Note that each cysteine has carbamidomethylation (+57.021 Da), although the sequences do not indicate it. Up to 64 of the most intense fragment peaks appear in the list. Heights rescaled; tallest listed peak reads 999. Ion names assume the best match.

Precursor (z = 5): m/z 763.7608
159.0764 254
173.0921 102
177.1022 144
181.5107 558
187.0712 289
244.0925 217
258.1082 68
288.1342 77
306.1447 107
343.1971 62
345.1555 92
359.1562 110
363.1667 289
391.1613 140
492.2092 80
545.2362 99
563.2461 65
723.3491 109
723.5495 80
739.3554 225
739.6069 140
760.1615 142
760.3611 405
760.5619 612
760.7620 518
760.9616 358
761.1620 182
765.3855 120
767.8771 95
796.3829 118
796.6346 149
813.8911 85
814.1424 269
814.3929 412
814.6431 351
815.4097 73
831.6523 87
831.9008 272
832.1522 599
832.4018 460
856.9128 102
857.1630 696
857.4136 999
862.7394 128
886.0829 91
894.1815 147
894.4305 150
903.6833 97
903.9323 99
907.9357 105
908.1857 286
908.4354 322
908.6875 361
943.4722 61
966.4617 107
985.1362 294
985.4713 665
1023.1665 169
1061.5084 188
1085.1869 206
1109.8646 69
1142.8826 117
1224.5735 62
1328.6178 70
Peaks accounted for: 985.47: y26 3+ M+1, 760.56: precursor-NH3 5+ M+1, 760.76: precursor-NH3 5+ M+2, 760.36: precursor-NH3 5+, 760.96: precursor-NH3 5+ M+3, 985.14: y26 3+, 187.07: b2, 363.17: a4, 159.08: a2, 244.09: b3, 760.16: precursor-H2O 5+, 391.16: b4, 545.24: b6-H2O, 492.21: b5, 815.41: y7, 563.25: b6, 943.47: y8
Proposed peptide: GEGFTAADIGGLAAHMDTETDRLEYLHQGMYLGFK - low
Precursor neutral mass: 3813.768 Da

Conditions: Organism of origin: Chlamydomonas reinhardtii. Protease used: trypsin. Acquisition was done on Orbitrap Eclipse.